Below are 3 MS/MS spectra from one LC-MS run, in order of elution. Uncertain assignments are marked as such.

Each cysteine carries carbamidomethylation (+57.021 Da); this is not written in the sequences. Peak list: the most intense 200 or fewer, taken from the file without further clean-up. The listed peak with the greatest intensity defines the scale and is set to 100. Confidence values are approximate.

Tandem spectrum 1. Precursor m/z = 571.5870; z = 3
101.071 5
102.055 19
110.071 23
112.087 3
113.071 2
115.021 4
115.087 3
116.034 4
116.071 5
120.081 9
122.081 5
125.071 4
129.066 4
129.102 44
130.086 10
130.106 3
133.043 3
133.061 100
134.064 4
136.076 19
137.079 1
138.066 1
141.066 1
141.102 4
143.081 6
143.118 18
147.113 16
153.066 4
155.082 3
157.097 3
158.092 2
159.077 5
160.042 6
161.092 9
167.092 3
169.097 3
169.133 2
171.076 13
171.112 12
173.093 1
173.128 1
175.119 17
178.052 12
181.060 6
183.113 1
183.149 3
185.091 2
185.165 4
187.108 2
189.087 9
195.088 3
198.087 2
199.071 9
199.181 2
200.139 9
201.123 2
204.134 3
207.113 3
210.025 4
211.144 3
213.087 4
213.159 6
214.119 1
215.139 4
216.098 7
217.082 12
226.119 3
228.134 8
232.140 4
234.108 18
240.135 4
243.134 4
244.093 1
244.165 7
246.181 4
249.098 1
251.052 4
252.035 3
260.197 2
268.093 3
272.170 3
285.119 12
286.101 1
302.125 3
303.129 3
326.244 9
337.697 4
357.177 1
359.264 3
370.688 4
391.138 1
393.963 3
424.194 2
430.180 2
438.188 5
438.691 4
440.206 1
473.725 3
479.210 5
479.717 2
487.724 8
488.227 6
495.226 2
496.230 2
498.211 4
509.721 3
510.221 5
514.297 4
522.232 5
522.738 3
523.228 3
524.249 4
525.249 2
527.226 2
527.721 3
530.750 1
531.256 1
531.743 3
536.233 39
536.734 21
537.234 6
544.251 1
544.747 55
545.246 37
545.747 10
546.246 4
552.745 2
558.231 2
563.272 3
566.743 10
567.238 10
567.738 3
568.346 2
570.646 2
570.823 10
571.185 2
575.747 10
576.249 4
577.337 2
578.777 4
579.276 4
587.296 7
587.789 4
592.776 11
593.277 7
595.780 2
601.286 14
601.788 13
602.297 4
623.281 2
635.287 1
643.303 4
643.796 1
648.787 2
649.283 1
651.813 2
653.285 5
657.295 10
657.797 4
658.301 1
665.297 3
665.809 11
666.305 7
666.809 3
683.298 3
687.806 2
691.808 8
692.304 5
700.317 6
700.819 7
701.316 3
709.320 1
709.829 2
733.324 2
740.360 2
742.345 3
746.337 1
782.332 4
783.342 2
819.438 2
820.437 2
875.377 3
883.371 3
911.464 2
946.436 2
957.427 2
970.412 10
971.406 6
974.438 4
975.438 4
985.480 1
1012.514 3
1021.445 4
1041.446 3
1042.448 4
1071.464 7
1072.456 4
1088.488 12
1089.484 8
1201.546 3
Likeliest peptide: no confident match

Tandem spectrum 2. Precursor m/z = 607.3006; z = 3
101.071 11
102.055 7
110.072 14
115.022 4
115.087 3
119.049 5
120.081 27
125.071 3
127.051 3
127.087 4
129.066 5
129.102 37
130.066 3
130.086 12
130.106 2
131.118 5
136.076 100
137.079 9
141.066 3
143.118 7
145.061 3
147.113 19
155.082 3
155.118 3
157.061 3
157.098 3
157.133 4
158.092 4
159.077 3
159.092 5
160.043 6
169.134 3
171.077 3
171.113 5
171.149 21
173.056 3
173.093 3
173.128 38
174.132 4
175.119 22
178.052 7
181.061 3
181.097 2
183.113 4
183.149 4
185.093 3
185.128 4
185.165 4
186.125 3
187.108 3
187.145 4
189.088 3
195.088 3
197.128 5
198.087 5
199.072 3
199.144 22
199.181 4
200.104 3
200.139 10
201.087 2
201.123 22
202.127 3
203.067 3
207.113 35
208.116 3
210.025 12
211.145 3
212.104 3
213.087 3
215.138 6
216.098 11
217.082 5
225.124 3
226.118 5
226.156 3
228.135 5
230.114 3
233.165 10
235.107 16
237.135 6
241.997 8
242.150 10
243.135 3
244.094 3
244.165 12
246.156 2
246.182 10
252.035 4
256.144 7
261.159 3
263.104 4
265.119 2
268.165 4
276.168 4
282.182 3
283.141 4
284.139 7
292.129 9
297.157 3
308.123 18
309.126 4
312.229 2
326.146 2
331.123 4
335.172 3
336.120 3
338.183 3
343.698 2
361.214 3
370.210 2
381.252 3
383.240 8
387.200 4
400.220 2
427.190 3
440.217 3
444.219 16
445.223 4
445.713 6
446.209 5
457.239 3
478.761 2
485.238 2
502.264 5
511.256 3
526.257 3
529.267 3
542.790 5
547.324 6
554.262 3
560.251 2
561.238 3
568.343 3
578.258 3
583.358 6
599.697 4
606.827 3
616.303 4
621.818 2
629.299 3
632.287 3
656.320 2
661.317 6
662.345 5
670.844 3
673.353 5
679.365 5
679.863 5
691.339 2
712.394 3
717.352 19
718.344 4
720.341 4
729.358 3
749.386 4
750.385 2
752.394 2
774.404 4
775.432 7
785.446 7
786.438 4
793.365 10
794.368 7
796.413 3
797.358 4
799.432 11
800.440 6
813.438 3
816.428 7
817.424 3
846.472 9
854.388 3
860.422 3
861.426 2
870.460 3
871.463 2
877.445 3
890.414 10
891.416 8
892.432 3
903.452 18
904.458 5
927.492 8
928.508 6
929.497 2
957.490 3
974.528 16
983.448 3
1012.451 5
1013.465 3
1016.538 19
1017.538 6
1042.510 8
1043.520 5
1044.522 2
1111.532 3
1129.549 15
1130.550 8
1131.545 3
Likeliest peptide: no confident match

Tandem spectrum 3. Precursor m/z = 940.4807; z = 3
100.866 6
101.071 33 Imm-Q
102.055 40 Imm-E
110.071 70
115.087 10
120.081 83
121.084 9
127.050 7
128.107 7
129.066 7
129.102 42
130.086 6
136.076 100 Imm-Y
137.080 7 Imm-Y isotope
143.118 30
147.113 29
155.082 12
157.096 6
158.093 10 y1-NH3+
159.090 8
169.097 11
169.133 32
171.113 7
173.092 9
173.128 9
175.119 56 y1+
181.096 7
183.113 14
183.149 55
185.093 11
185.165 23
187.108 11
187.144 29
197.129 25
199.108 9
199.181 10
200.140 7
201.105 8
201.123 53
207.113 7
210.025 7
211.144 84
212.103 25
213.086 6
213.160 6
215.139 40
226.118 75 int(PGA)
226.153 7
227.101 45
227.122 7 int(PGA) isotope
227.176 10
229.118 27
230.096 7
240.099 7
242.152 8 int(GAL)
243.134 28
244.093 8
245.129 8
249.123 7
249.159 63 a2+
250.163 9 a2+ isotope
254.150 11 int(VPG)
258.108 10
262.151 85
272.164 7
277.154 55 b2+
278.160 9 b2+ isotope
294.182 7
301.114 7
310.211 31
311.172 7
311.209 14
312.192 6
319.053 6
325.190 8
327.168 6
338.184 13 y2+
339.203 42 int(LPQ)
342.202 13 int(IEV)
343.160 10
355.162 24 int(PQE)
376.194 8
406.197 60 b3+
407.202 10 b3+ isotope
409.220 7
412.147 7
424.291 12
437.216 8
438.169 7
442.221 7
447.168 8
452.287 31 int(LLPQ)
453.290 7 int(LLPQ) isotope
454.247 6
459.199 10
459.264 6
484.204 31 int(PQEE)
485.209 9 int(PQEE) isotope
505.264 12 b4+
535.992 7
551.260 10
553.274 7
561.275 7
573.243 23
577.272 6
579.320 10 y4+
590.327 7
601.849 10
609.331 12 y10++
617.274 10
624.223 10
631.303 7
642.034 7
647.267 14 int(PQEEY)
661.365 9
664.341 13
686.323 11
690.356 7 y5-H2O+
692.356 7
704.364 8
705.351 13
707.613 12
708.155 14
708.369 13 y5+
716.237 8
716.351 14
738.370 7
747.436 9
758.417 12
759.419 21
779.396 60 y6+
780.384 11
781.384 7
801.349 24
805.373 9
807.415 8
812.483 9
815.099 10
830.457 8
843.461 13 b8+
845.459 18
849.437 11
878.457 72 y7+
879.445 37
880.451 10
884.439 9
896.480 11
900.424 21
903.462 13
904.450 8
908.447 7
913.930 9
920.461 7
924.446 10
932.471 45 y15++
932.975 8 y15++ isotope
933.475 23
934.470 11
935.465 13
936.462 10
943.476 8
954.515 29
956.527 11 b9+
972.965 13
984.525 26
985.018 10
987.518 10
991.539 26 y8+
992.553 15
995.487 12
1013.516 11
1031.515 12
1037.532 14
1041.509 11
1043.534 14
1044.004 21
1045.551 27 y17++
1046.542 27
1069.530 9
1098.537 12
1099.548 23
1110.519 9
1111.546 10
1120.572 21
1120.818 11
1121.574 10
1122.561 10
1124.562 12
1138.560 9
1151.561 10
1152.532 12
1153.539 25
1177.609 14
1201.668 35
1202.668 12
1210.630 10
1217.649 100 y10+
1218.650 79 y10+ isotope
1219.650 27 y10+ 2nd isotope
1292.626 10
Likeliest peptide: YIEVPGALLPQEEYPEIVAEQLYR (prob. 0.90)
Chemical formula: C131H199N29O40
Calculated monoisotopic mass: 2818.4429 Da
Backbone bonds with an ion: 14 of 23
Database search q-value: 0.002
Order not fixed by the main ion series: Y1-I2, P5-A7, P10-Y14, P15-E16, Q21-L22

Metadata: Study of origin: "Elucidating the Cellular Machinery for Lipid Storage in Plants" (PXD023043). The sample material stems from Nicotiana benthamiana. Leaf lysate GFP-Trap affinity capture, SDS elution, stacking-gel concentration, reduction/alkylation, in-gel trypsin digestion; nanoLC (EASY-nLC 1000, PepMap C18) MS/MS on Q Exactive. Conditions of this sample: material: leaf GFP affinity capture eluate; extract: GFP-Trap pull-down, in-gel trypsin digest. Proteins were subjected to digestion with trypsin. Spectra were acquired on Q Exactive.